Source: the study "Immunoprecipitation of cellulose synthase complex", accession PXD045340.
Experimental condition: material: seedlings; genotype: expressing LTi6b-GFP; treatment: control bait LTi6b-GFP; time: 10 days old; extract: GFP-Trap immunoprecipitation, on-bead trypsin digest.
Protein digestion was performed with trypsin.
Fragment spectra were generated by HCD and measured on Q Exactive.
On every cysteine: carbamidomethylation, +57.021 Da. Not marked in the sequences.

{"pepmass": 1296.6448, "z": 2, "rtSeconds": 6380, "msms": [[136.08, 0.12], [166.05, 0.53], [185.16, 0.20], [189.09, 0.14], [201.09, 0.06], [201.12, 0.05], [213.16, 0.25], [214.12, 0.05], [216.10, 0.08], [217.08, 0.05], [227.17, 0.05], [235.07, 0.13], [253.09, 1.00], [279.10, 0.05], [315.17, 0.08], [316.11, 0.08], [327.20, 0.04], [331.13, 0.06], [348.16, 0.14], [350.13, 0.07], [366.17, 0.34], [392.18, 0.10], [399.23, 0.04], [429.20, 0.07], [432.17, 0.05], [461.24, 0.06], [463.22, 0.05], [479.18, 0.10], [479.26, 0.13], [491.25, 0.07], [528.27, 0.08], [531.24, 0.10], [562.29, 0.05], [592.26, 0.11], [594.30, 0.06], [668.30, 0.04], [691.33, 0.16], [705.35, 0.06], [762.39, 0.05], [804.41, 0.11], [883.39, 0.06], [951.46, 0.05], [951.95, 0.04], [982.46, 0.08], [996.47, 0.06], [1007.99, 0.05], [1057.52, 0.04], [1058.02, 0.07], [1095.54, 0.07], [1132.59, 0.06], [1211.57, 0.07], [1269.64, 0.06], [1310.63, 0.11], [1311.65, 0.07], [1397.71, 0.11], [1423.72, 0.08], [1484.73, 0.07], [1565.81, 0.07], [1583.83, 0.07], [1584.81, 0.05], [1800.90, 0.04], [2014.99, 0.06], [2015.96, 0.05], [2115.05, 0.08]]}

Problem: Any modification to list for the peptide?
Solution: Modified: yes (oxidation on M23).

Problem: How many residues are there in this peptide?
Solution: Number of residues: 23.

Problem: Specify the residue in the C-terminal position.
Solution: M, methionine.

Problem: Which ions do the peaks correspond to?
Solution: 136.08 = Imm-Y | 166.05 = y1 | 185.16 = a2 | 189.09 = y2-CH4SO | 201.09 = internal-AE | 201.12 = internal-IS | 213.16 = b2 | 214.12 = internal-NV | 216.10 = internal-SQ | 217.08 = internal-TD | 227.17 = internal-IL | 235.07 = y2-H2O | 253.09 = y2 | 279.10 = internal-YD | 315.17 = internal-QSV | 316.11 = internal-DAE | 327.20 = internal-NVI | 331.13 = internal-DTN | 348.16 = y3-H2O | 350.13 = internal-YDA | 366.17 = y3 | 392.18 = internal-LYD | 429.20 = internal-DAEI | 432.17 = internal-TDTN | 461.24 = y4-H2O | 463.22 = internal-LYDA | 479.18 = internal-YDAE | 479.26 = y4 | 491.25 = b4 | 562.29 = b5 | 691.33 = b6 | 804.41 = b7 | 1007.99 = b18²⁺ | 1057.52 = b19²⁺ | 1058.02 = b19²⁺ 13C | 1132.59 = b10 | 1269.64 = b11 | 1397.71 = b12 | 1484.73 = b13 | 1565.81 = b14-H2O | 2014.99 = b18

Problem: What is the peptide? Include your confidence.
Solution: VLYDAEISQIHQSVTDTNVILSM(ox) (99%)

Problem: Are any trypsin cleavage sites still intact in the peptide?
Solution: Zero.

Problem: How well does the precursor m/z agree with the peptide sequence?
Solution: Theoretical m/z = 1296.6467, thus error = -1.5 ppm.

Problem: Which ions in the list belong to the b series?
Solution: b2, b4, b5, b6, b7, b10, b11, b12, b13, b18 and b19.